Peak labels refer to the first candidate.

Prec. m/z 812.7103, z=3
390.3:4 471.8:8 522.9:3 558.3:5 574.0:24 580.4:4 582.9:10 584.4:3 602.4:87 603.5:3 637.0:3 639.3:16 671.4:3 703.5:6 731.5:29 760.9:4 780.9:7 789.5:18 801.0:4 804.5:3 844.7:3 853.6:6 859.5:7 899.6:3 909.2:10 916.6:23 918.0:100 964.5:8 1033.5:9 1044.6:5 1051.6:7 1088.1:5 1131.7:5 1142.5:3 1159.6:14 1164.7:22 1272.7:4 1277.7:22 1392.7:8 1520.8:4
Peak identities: y3 +QSR = 390.3, y5 +PD = 602.4, y6 +E = 731.5, y7 +Q = 859.5, y8 +G = 916.6, y9 +Q = 1044.6, y9(2+) = 522.9, y10 +D = 1159.6, y10(2+) = 580.4, y11 +L = 1272.7, y11(2+) = 637.0, b4 = 703.5, b5 +T = 804.5, b6 +C(cam) = 964.5, b7 +S = 1051.6, b8 +L = 1164.7, b8(2+) = 582.9, b9 +L = 1277.7, b9(2+) = 639.3, b10 +D = 1392.7, b11 +Q = 1520.8, b11(2+) = 760.9, b12(2+) +G = 789.5, b13(2+) +Q = 853.6, b14(2+) +E = 918.0, b17(2+) +PDQ = 1088.1, b18(2+) +S = 1131.7, y5-H2O = 584.4, y8-NH3 = 899.6, y10-NH3 = 1142.5, b7-H2O = 1033.5, b13-H2O(2+) = 844.7, b14-H2O(2+) = 909.2, y5 iso1 = 603.5
Possible sequences: {"(tmt)-QTDETC(cam)SLLDQGQEPDQSR": 0.99}
Modified residues: a TMT 6/10/11-plex tag on the N-terminus and carbamidomethylation on C6
Bonds covered: 14 of 18
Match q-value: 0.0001
Protein's organism: Homo sapiens
Order not shown by the fragments: Q1-E4, P15-D16

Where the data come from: Sample origin: Homo sapiens. The sample was digested using trypsin. Instrument: Orbitrap Fusion Lumos, CID. Fragment m/z values are accurate only to about 0.5.